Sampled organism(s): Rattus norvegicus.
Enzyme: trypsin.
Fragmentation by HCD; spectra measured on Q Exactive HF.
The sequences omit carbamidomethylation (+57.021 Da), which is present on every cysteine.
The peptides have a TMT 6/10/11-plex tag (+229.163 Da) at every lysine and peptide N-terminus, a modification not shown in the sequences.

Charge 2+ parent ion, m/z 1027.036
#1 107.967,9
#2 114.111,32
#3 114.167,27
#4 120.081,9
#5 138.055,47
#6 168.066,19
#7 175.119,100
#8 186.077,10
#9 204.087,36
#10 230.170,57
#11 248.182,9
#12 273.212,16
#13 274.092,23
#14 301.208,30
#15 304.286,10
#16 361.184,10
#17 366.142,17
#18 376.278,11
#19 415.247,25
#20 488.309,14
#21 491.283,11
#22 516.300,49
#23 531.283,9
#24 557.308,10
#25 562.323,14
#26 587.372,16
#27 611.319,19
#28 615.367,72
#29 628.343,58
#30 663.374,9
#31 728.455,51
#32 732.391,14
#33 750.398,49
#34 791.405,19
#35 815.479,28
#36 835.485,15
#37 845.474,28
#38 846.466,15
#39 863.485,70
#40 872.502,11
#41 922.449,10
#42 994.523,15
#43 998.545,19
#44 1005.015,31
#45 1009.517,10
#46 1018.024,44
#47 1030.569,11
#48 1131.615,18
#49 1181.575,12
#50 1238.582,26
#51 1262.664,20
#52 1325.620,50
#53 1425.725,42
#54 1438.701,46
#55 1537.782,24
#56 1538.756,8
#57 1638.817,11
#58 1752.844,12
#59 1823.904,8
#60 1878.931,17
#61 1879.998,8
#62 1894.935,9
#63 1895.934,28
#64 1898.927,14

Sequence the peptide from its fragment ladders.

Precursor m/z = 1027.036, charge = 2+, neutral mass = 2052.057 Da.

y ladder, starting at 19.018 for water plus a proton, read from the C-terminus:
y1 175.119: +156.101 = R
y 361.184: +186.065 = a gap that fits W, or A + D, or E + G (order open)
y 531.283: +170.099 = a gap that fits A + V, or G + L/I (order open)
y 628.343: +97.060 = P
y 791.405: +163.062 = Y
y 922.449: +131.044 = M
y 1181.575: +259.126 = an open gap
y 1238.582: +57.007 = G
y 1325.620: +87.038 = S
y 1438.701: +113.081 = L/I
y 1537.782: +99.081 = V
y 1638.817: +101.035 = T
y 1752.844: +114.027 = N
Interval from the last y ion to the full peptide (MH+): 300.22 = A with the terminal +229.16

We read the b series from the N-terminus, starting from a proton (1.007):
b1 301.208: +300.201 = A with the terminal +229.16
b2 415.247: +114.039 = N
b3 516.300: +101.053 = T
b4 615.367: +99.067 = V
b5 728.455: +113.088 = L/I
b6 815.479: +87.024 = S
b7 872.502: +57.023 = G
b9 1030.569: +158.067 = a gap that fits A + S, or G + T (order open)
b10 1131.615: +101.046 = T
b11 1262.664: +131.049 = M
b12 1425.725: +163.061 = Y
b 1878.931: +453.206 = an open gap
From the last b ion up to MH+ less water: 156.12 = R

Together the steps give ANTVLSG[158.067 Da]TMYP[170.099 Da][186.065 Da]R, with each open stretch written as its mass. L = Leu or Ile.

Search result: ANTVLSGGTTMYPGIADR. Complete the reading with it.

- GT: calculated 158.069, observed 158.067
- GI: calculated 170.106, observed 170.099
- AD: calculated 186.064, observed 186.065
Whole peptide: calculated 2052.051 Da, measured 2052.057.

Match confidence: 99%
Annotation: [(175.12, "y(1)"), (361.18, "y(3)"), (531.28, "y(5)"), (628.34, "y(6)"), (791.41, "y(7)"), (922.45, "y(8)"), (1181.58, "y(11)"), (1238.58, "y(12)"), (1325.62, "y(13)"), (1438.70, "y(14)"), (1537.78, "y(15)"), (1638.82, "y(16)"), (1752.84, "y(17)"), (301.21, "b(1)"), (415.25, "b(2)"), (516.30, "b(3)"), (615.37, "b(4)"), (728.46, "b(5)"), (815.48, "b(6)"), (872.50, "b(7)"), (1030.57, "b(9)"), (1131.62, "b(10)"), (1262.66, "b(11)"), (1425.73, "b(12)"), (1878.93, "b(17)"), (611.32, "y(6)-17"), (273.21, "a(1)"), (488.31, "a(3)"), (587.37, "a(4)"), (1018.02, "parent-18(2+)"), (230.17, "tag ion")]